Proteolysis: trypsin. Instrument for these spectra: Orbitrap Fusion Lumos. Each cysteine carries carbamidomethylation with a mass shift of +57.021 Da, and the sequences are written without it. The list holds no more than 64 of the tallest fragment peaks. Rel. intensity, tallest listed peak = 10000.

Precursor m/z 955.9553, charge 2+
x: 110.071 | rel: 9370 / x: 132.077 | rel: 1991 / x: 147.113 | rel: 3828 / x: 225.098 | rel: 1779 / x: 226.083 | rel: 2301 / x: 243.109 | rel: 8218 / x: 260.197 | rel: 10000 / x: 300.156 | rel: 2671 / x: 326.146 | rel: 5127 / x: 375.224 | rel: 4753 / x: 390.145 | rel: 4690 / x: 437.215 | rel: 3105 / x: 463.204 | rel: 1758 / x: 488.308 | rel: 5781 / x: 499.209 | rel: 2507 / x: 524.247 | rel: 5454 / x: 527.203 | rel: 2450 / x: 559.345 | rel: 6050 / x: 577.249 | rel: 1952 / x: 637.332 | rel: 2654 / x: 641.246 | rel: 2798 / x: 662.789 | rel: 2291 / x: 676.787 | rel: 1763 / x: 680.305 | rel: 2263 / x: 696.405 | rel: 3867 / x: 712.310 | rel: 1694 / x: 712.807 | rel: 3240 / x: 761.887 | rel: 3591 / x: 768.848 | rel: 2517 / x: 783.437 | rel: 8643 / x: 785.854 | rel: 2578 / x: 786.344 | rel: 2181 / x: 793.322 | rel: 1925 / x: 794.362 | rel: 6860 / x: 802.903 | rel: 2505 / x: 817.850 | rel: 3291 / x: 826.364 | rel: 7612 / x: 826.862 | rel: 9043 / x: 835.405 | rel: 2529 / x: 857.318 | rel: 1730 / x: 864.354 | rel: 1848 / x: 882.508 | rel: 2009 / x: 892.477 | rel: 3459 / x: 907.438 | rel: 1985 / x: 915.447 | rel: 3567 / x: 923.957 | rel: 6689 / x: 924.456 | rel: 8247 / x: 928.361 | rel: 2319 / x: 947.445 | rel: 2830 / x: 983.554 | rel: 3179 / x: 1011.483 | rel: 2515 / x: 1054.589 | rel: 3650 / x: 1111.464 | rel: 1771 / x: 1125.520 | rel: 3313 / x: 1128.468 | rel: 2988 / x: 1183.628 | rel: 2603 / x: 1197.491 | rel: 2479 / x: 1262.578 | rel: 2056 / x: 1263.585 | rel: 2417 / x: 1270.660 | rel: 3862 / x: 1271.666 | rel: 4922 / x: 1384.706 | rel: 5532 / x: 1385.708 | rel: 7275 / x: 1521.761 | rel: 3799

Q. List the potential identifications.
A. NQM(+15.99)HNSEATVSHALDIK
Match probability: 0.99
Next best: none close

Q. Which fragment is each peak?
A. imm(H) = 110.071, y1 = 147.113, b2-H2O = 225.098, b2-NH3 = 226.083, b2 = 243.109, y2 = 260.197, int(ALD) = 300.156, b3-CH4SO = 326.146, y3 = 375.224, b3 = 390.145, int(HALD) = 437.215, b4-CH4SO = 463.204, y4 = 488.308, a4 = 499.209, b4 = 527.203, y5 = 559.345, b5-CH4SO = 577.249, b5 = 641.246, b12^2+ = 676.787, y6 = 696.405, b13^2+ = 712.310, b14^2+ = 768.848, y7 = 783.437, b7-CH4SO = 793.322, b15-NH3^2+ = 817.850, b15^2+ = 826.364, b15^2+ isotope = 826.862, b7 = 857.318, b8-CH4SO = 864.354, y8 = 882.508, p-CH4SO^2+ = 923.957, p-CH4SO^2+ isotope = 924.456, b8 = 928.361, p-NH3^2+ = 947.445, y9 = 983.554, y10 = 1054.589, b10 = 1128.468, y11 = 1183.628, b11-H2O = 1197.491, y12 = 1270.660, y12 isotope = 1271.666, y13 = 1384.706, y13 isotope = 1385.708, y14 = 1521.761

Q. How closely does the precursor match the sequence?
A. The mass error is +0.4 ppm, as the calculated m/z is 955.9549.

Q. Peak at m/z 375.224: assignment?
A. Ion y3 is the peak at m/z 375.224: the last 3 residues (DIK), charge 1+.

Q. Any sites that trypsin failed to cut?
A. It has none.

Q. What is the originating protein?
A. Lipoprotein (CLI71_01765, A0A2A6EI64), residues 105 to 121; the same sequence is also encoded elsewhere (other genes: 11).